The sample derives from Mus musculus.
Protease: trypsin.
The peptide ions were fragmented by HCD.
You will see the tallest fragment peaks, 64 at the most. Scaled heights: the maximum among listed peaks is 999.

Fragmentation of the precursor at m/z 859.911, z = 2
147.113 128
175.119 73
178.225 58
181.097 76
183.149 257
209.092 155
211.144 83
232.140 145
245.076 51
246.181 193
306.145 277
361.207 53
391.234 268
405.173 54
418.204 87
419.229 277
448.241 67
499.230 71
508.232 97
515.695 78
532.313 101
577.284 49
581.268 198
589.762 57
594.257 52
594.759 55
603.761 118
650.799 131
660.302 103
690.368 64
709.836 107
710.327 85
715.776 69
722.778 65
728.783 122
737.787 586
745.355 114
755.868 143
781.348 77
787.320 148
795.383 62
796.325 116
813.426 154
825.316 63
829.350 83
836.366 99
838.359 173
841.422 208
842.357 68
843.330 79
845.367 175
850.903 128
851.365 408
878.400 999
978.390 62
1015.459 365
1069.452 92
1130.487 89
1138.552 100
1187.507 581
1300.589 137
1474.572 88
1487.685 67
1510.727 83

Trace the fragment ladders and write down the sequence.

Precursor (2+) at m/z 859.911: neutral mass 1717.807 Da.

y ladder, starting at 19.018 for water plus a proton, read from the C-terminus:
y1 175.119: +156.101 = R
y2 232.140: +57.021 = G
y? 418.204: +186.064 = maybe W, or A + D, or E + G; order not shown
y? 581.268: +163.064 = Y
y? 781.348: +200.080 = maybe A + E; order not shown
y? 878.400: +97.052 = P
y? 1015.459: +137.059 = H
y? 1130.487: +115.028 = D
y? 1187.507: +57.020 = G
y? 1300.589: +113.082 = L/I
y? 1510.727: +210.138 = maybe L/I + P; order not shown
From the final y ion to the whole peptide (MH+): 208.09 = maybe A + H; order not shown

The b series is read from the N-terminus and starts from a proton (1.007):
b2 209.092: +208.085 = maybe A + H; order not shown
b3 306.145: +97.053 = P
b4 419.229: +113.084 = L/I
b5 532.313: +113.084 = L/I
b? 841.422: +309.109 = residues not identified by this step
b? 1138.552: +297.130 = residues not identified by this step
b? 1487.685: +349.133 = maybe W + Y; order not shown
Mass difference, last b ion to MH+ minus H2O: 213.12 = maybe G + R, or N + V; order not shown

That gives <gap 208.085>PLLGDHP<gap 200.080>Y<gap 186.064>GR; these steps do not settle the rest. Any L could be I.

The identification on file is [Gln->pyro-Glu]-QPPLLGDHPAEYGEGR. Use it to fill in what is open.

[Gln->pyro-Glu]-QP accounts for the 208.085 gap (calc. 208.085).
AE accounts for the 200.080 gap (calc. 200.080).
GE accounts for the 186.064 gap (calc. 186.064).
Its calculated mass is 1717.806 Da, and the precursor gives 1717.807.

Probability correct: 99%
Fragment matches:
175.119	y1
181.097	a2
183.149	int(PL-CO)
209.092	b2
211.144	int(PL)
232.140	y2
306.145	b3
391.234	a4
418.204	y4
419.229	b4
499.230	y9-H2O(2+)
508.232	y9(2+)
532.313	b5
581.268	y5
594.257	y11(2+)
594.759	y11(2+) M+1
650.799	y12(2+)
755.868	y14(2+)
781.348	y7
795.383	y15-H2O(2+)
813.426	a8
841.422	b8
850.903	precursor-H2O(2+)
878.400	y8
1015.459	y9
1130.487	y10
1138.552	b11
1187.507	y11
1300.589	y12
1487.685	b14
1510.727	y14